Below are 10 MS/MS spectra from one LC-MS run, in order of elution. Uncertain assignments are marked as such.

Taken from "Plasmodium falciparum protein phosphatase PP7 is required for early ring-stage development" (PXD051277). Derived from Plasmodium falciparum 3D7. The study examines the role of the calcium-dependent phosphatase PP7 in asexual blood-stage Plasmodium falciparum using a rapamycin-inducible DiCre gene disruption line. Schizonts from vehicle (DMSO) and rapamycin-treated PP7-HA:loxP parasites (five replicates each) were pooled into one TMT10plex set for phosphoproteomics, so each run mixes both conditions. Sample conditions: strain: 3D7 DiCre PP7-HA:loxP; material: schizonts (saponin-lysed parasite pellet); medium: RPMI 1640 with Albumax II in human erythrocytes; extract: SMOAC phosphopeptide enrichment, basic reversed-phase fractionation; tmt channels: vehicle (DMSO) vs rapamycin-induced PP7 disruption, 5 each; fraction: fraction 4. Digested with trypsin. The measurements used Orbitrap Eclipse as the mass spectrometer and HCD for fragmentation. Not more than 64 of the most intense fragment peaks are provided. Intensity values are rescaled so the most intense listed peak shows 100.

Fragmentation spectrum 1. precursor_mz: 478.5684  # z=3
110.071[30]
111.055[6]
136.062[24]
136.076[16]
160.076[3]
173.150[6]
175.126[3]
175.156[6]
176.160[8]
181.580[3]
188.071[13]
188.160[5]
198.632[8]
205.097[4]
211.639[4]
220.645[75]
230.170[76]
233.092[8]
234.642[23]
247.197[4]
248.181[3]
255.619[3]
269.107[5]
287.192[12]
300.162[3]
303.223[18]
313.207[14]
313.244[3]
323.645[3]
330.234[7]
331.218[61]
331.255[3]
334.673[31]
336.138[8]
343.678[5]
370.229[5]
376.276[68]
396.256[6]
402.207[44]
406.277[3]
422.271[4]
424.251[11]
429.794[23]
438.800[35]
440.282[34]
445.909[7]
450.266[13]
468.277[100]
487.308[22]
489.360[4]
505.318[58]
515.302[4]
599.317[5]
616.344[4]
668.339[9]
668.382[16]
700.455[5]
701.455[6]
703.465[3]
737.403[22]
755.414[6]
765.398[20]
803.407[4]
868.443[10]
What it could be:
#1 [TMT6plex]-THMS[Phospho]YEK[TMT6plex] (high, 99%)
Peak annotations: 110.071 (H immonium) | 136.076 (Y immonium) | 230.170 (tag ion) | 234.642 (b2++) | 269.107 (internal HM) | 300.162 (b3++) | 303.223 (a1) | 331.218 (b1) | 334.673 (b4-H3PO4++) | 376.276 (y1) | 440.282 (a2) | 445.909 (precursor-H3PO4+++) | 450.266 (b2-H2O) | 468.277 (b2) | 487.308 (y2-H2O) | 505.318 (y2) | 599.317 (b3) | 668.339 (b4-H3PO4) | 668.382 (y3) | 737.403 (y4-H3PO4) | 868.443 (y5-H3PO4)

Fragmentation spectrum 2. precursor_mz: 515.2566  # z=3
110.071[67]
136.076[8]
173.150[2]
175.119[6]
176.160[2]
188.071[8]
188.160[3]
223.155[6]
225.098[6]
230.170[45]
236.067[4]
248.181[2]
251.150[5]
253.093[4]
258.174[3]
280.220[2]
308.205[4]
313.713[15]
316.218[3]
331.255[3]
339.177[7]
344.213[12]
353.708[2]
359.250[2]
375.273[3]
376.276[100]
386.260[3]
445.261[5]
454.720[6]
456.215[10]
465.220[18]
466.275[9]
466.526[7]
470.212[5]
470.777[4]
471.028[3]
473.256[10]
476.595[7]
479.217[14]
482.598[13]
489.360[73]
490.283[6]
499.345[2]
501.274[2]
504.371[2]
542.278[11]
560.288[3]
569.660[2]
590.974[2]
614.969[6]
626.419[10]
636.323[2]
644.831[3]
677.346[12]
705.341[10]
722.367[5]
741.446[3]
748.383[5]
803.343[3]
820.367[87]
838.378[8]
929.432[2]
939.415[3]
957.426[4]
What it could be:
#1 [TMT6plex]-NES[Phospho]YDHLK[TMT6plex] (high, 99%)
Peak annotations: 110.071 (H immonium) | 136.076 (Y immonium) | 223.155 (internal HL-CO) | 225.098 (internal DH-CO) | 230.170 (tag ion) | 251.150 (internal HL) | 253.093 (internal DH) | 313.713 (y3++) | 316.218 (a1) | 344.213 (b1) | 359.250 (y1-NH3) | 376.276 (y1) | 445.261 (a2) | 473.256 (b2) | 479.217 (b6-H3PO4++) | 482.598 (precursor-H3PO4+++) | 489.360 (y2) | 542.278 (b3-H3PO4) | 626.419 (y3) | 705.341 (b4-H3PO4) | 741.446 (y4) | 820.367 (b5-H3PO4) | 957.426 (b6-H3PO4)

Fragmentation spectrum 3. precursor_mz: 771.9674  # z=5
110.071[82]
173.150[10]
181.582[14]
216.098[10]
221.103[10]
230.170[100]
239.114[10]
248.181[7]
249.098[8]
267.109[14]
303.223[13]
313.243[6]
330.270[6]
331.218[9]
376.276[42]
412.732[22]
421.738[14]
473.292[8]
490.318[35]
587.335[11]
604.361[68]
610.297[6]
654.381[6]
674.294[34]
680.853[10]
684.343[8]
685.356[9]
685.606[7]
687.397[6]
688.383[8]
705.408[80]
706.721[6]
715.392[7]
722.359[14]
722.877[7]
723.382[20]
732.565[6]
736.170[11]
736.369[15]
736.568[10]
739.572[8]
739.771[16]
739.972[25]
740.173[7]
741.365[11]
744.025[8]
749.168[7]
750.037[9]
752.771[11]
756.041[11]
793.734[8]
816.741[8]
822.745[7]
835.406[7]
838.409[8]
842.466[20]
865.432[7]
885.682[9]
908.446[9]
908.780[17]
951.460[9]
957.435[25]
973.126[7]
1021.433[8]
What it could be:
#1 [TMT6plex]-TM[Oxidation]ES[Phospho]ETDK[TMT6plex]REHEANNTLSQEEHTNNK[TMT6plex] (low, 50%)
#2 [TMT6plex]-TM[Oxidation]ESET[Phospho]DK[TMT6plex]REHEANNTLSQEEHTNNK[TMT6plex] (very low, 15%)
#3 [TMT6plex]-T[Phospho]M[Oxidation]ESETDK[TMT6plex]REHEANNTLSQEEHTNNK[TMT6plex] (very low, 10%)
#4 [TMT6plex]-TM[Oxidation]ESETDK[TMT6plex]REHEANNTLS[Phospho]QEEHTNNK[TMT6plex] (very low, 5%)
Localization is not certain.
Peak annotations for the leading candidate: 110.071 (H immonium) | 216.098 (internal NT) | 221.103 (internal HT-H2O) | 230.170 (tag ion) | 239.114 (internal HT) | 249.098 (internal EH-H2O) | 267.109 (internal EH) | 303.223 (a1) | 331.218 (b1) | 376.276 (y1) | 412.732 (y5-H2O++) | 421.738 (y5++) | 473.292 (y2-NH3) | 490.318 (y2) | 587.335 (y3-NH3) | 604.361 (y3) | 687.397 (y4-H2O) | 688.383 (y4-NH3) | 705.408 (y4) | 842.466 (y5) | 1021.433 (b7-H3PO4)

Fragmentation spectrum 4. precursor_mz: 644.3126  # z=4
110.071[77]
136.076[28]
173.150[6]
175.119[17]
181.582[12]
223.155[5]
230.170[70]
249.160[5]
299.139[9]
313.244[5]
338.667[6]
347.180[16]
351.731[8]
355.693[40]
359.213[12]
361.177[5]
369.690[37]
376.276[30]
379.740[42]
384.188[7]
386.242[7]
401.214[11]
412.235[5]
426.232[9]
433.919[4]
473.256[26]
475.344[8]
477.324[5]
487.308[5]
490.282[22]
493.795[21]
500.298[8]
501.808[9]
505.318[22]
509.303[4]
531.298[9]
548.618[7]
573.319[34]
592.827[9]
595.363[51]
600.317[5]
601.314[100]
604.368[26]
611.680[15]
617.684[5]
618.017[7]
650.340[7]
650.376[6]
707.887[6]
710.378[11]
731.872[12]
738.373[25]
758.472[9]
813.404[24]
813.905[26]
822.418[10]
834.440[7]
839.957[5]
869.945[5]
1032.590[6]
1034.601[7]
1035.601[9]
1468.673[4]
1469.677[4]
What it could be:
#1 [TMT6plex]-ENQHIYYDT[Phospho]DLDK[TMT6plex]PER (high, 99%)
Peak annotations: 110.071 (H immonium) | 136.076 (Y immonium) | 175.119 (y1) | 230.170 (tag ion) | 359.213 (b1) | 361.177 (b4-NH3++) | 369.690 (b4++) | 379.740 (y4++) | 384.188 (y3-NH3) | 401.214 (y3) | 426.232 (b5++) | 473.256 (b2) | 493.795 (y6++) | 573.319 (a3) | 592.827 (y8-H3PO4++) | 601.314 (b3) | 650.340 (y9-H3PO4++) | 710.378 (a4) | 731.872 (y10-H3PO4++) | 738.373 (b4) | 758.472 (y4) | 813.404 (y11-H3PO4++) | 813.905 (y11-H3PO4++ isotope) | 869.945 (y12-H3PO4++)

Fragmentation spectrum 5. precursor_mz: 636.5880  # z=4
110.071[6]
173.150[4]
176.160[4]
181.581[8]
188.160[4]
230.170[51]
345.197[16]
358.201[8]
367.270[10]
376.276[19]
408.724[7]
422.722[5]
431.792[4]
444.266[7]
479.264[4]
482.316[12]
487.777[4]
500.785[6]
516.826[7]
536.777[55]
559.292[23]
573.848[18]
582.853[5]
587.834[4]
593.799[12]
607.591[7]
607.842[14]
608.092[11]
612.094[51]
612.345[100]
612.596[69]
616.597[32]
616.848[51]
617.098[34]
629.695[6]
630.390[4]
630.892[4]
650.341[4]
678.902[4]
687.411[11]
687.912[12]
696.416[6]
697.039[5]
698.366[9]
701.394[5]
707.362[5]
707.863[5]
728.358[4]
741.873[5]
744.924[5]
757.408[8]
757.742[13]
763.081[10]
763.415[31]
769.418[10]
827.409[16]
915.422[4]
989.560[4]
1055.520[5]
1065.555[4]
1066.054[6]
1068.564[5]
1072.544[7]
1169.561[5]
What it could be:
#1 [TMT6plex]-DVDRELDNINS[Phospho]TEK[TMT6plex]K[TMT6plex] (fairly high, 95%)
Peak annotations: 230.170 (tag ion) | 345.197 (b1) | 358.201 (b4++) | 367.270 (y2++) | 376.276 (y1) | 422.722 (b5++) | 431.792 (y3++) | 444.266 (b2) | 479.264 (b6++) | 482.316 (y4++) | 516.826 (y5-H3PO4++) | 536.777 (b7++) | 559.292 (b3) | 573.848 (y6-H3PO4++) | 593.799 (b8++) | 612.094 (precursor-H3PO4++++) | 612.345 (precursor-H3PO4++++ isotope) | 612.596 (precursor-H3PO4++++ 2nd isotope) | 630.390 (y7-H3PO4++) | 630.892 (y7-H3PO4++ isotope) | 650.341 (b9++) | 687.411 (y8-H3PO4++) | 687.912 (y8-H3PO4++ isotope) | 698.366 (b4-NH3) | 707.362 (b10++) | 707.863 (b10++ isotope) | 741.873 (b11-H3PO4++) | 744.924 (y9-H3PO4++) | 827.409 (b5-NH3) | 1055.520 (b7-NH3) | 1072.544 (b7) | 1169.561 (b8-NH3)

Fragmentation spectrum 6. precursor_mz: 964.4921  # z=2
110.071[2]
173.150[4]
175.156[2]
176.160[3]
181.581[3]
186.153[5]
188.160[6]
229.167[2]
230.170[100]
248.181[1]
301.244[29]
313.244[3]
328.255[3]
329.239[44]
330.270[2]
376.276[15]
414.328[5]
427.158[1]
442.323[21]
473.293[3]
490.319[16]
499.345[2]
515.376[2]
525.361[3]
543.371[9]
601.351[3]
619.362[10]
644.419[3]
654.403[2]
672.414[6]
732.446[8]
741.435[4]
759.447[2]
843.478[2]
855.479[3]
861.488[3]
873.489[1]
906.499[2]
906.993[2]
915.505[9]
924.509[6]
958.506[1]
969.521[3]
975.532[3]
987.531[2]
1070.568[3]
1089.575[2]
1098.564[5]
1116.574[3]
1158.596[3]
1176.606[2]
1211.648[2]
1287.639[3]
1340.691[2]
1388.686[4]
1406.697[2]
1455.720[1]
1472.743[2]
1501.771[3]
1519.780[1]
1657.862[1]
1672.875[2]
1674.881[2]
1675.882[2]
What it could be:
#1 [TMT6plex]-VITES[Phospho]NNELENK[TMT6plex] (high, 99%)
Peak annotations: 230.170 (tag ion) | 301.244 (a1) | 329.239 (b1) | 376.276 (y1) | 414.328 (a2) | 442.323 (b2) | 473.293 (y2-NH3) | 490.319 (y2) | 515.376 (a3) | 525.361 (b3-H2O) | 543.371 (b3) | 601.351 (y3-H2O) | 619.362 (y3) | 644.419 (a4) | 654.403 (b4-H2O) | 672.414 (b4) | 732.446 (y4) | 741.435 (b5-H3PO4) | 843.478 (y5-H2O) | 855.479 (b6-H3PO4) | 861.488 (y5) | 915.505 (precursor-H3PO4++) | 958.506 (y6-NH3) | 969.521 (b7-H3PO4) | 975.532 (y6) | 1089.575 (y7) | 1098.564 (b8-H3PO4) | 1158.596 (y8-H3PO4) | 1211.648 (b9-H3PO4) | 1287.639 (y9-H3PO4) | 1340.691 (b10-H3PO4) | 1388.686 (y10-H3PO4) | 1501.771 (y11-H3PO4)

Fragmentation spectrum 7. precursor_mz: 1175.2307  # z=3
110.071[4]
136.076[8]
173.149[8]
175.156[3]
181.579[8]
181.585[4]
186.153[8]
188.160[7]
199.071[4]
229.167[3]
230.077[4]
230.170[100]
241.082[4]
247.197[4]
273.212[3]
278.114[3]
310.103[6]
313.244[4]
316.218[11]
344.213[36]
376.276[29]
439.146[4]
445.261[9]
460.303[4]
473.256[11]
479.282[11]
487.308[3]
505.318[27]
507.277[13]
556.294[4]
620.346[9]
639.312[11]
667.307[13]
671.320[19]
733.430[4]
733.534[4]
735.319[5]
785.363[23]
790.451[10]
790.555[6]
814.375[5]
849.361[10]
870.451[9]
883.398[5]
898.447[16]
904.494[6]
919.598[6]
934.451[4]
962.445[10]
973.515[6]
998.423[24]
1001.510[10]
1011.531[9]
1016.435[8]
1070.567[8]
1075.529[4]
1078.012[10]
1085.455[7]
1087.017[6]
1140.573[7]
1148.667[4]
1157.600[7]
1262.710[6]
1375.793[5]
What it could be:
#1 [TMT6plex]-NEM[Oxidation]DNIIEEES[Phospho]EYNIINNDEGK[TMT6plex]K[TMT6plex] (medium, 65%)
#2 [TMT6plex]-NEM[Oxidation]DNIIEEESEY[Phospho]NIINNDEGK[TMT6plex]K[TMT6plex] (very low, 35%)
Localization is not certain.
Peak annotations for the leading candidate: 136.076 (Y immonium) | 230.170 (tag ion) | 316.218 (a1) | 344.213 (b1) | 376.276 (y1) | 445.261 (a2) | 460.303 (y4++) | 473.256 (b2) | 556.294 (b3-CH4SO) | 671.320 (b4-CH4SO) | 733.534 (y2) | 735.319 (b4) | 785.363 (b5-CH4SO) | 790.555 (y3) | 849.361 (b5) | 898.447 (b6-CH4SO) | 919.598 (y4) | 934.451 (a6) | 962.445 (b6) | 1011.531 (b7-CH4SO) | 1075.529 (b7) | 1140.573 (b8-CH4SO) | 1148.667 (y6) | 1262.710 (y7) | 1375.793 (y8)

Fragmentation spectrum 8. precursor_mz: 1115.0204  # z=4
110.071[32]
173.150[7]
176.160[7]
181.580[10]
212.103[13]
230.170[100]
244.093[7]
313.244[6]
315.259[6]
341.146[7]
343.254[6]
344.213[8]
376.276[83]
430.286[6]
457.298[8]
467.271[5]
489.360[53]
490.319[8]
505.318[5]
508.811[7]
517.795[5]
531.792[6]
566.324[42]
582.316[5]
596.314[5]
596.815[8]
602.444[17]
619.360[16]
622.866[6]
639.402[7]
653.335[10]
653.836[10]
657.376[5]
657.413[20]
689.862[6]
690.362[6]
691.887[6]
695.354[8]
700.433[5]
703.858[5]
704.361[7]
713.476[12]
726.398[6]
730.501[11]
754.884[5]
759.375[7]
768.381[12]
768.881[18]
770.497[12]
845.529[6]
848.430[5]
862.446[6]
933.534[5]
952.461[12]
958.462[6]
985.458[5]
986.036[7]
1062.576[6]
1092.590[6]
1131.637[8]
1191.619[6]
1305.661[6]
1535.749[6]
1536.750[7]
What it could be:
#1 [TMT6plex]-ARIFSEEENTEVES[Phospho]AENNHTNSLNPNESC[Carbamidomethyl]DQIIK[TMT6plex] (low, 60%)
#2 [TMT6plex]-ARIFSEEENTEVESAENNHTNS[Phospho]LNPNESC[Carbamidomethyl]DQIIK[TMT6plex] (very low, 15%)
#3 [TMT6plex]-ARIFSEEENTEVESAENNHT[Phospho]NSLNPNESC[Carbamidomethyl]DQIIK[TMT6plex] (very low, 10%)
Localization is not certain.
Peak annotations for the leading candidate: 110.071 (H immonium) | 212.103 (internal NP) | 230.170 (tag ion) | 244.093 (internal EN) | 341.146 (internal PNE) | 376.276 (y1) | 467.271 (b6++) | 489.360 (y2) | 531.792 (b7++) | 596.314 (b8++) | 602.444 (y3) | 653.335 (b9++) | 653.836 (b9++ isotope) | 700.433 (b4-NH3) | 703.858 (b10++) | 704.361 (b10++ isotope) | 713.476 (y4-NH3) | 730.501 (y4) | 759.375 (b11-H2O++) | 768.381 (b11++) | 768.881 (b11++ isotope) | 845.529 (y5) | 933.534 (b6) | 952.461 (b15-H3PO4++) | 1062.576 (b7) | 1092.590 (y7) | 1191.619 (b8) | 1305.661 (b9) | 1535.749 (b11) | 1536.750 (b11 isotope)

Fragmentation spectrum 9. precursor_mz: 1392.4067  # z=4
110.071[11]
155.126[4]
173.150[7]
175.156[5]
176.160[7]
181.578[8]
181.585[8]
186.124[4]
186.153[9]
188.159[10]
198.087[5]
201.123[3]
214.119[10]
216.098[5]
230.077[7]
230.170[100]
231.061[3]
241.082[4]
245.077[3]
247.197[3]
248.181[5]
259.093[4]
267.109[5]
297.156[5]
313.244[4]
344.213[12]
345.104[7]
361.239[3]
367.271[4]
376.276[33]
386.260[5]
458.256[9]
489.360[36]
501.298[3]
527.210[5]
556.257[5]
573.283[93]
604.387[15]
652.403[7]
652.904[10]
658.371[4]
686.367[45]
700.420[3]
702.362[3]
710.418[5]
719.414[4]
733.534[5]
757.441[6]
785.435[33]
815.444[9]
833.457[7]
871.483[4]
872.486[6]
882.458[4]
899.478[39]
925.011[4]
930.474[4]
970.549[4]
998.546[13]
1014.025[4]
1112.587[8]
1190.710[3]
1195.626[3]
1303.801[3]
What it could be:
#1 [TMT6plex]-NNDLVNVNT[Phospho]VNDDVT[Phospho]NDDVTNDDIK[TMT6plex]NDDVTNDDIK[TMT6plex]NDDIK[TMT6plex] (very low, 15%)
#2 [TMT6plex]-NNDLVNVNT[Phospho]VNDDVTNDDVT[Phospho]NDDIK[TMT6plex]NDDVTNDDIK[TMT6plex]NDDIK[TMT6plex] (very low, 15%)
#3 [TMT6plex]-NNDLVNVNT[Phospho]VNDDVTNDDVTNDDIK[TMT6plex]NDDVT[Phospho]NDDIK[TMT6plex]NDDIK[TMT6plex] (very low, 15%)
#4 [TMT6plex]-NNDLVNVNTVNDDVT[Phospho]NDDVT[Phospho]NDDIK[TMT6plex]NDDVTNDDIK[TMT6plex]NDDIK[TMT6plex] (very low, 15%)
Localization is not certain.
Peak annotations for the leading candidate: 186.124 (internal VN-CO) | 198.087 (internal TN-H2O) | 201.123 (internal VT) | 214.119 (internal VN) | 216.098 (internal TN) | 230.077 (internal ND) | 230.170 (tag ion) | 231.061 (internal DD) | 344.213 (b1) | 345.104 (internal NDD) | 376.276 (y1) | 458.256 (b2) | 489.360 (y2) | 556.257 (b3-NH3) | 573.283 (b3) | 604.387 (y3) | 652.403 (y7++) | 652.904 (y7++ isotope) | 658.371 (a4) | 686.367 (b4) | 700.420 (internal DIK[TMT6plex]N) | 702.362 (internal K[TMT6plex]NDD) | 719.414 (y4) | 757.441 (a5) | 785.435 (b5) | 815.444 (y5-H2O) | 833.457 (y5) | 871.483 (a6) | 882.458 (b6-NH3) | 899.478 (b6) | 970.549 (a7) | 998.546 (b7) | 1112.587 (b8) | 1190.710 (y6) | 1195.626 (b9-H3PO4) | 1303.801 (y7)

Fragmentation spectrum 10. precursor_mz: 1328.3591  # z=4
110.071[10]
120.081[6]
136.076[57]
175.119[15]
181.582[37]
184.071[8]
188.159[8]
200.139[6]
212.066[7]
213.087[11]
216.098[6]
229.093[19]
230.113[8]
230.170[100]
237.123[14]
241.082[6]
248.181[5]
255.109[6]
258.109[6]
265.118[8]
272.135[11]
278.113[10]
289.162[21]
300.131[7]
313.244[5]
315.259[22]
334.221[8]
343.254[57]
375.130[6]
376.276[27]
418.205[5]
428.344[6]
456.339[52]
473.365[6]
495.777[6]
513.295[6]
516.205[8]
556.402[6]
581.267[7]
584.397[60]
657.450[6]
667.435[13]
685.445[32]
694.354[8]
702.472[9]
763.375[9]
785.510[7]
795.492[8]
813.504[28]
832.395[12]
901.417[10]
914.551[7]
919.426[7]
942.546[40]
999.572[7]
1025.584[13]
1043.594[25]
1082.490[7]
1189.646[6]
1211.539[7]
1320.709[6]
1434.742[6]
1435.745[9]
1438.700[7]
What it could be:
#1 [TMT6plex]-IIQTQETYNNIDTNNAIIDSEAM[Oxidation]HK[TMT6plex]DDDIIEYS[Phospho]SS[Phospho]LYENR (very low, 20%)
#2 [TMT6plex]-IIQTQETYNNIDTNNAIIDSEAM[Oxidation]HK[TMT6plex]DDDIIEY[Phospho]SSS[Phospho]LYENR (very low, 20%)
#3 [TMT6plex]-IIQTQETYNNIDTNNAIIDSEAM[Oxidation]HK[TMT6plex]DDDIIEYSS[Phospho]S[Phospho]LYENR (very low, 15%)
#4 [TMT6plex]-IIQTQETYNNIDTNNAIIDS[Phospho]EAM[Oxidation]HK[TMT6plex]DDDIIEYSSS[Phospho]LYENR (very low, 10%)
Localization is not certain.
Peak annotations for the leading candidate: 110.071 (H immonium) | 136.076 (Y immonium) | 175.119 (y1) | 216.098 (internal TN) | 229.093 (internal NN) | 230.113 (internal QT) | 230.170 (tag ion) | 237.123 (internal TY-CO) | 258.109 (internal QE) | 265.118 (internal TY) | 272.135 (y2-NH3) | 278.113 (internal YN) | 289.162 (y2) | 300.131 (internal NNA) | 315.259 (a1) | 343.254 (b1) | 418.205 (y3) | 428.344 (a2) | 456.339 (b2) | 556.402 (a3) | 581.267 (y4) | 584.397 (b3) | 657.450 (a4) | 667.435 (b4-H2O) | 685.445 (b4) | 694.354 (y5) | 763.375 (y6-H3PO4) | 785.510 (a5) | 795.492 (b5-H2O) | 813.504 (b5) | 914.551 (a6) | 942.546 (b6) | 1025.584 (b7-H2O) | 1043.594 (b7) | 1320.709 (b9) | 1434.742 (b10) | 1435.745 (b10 isotope)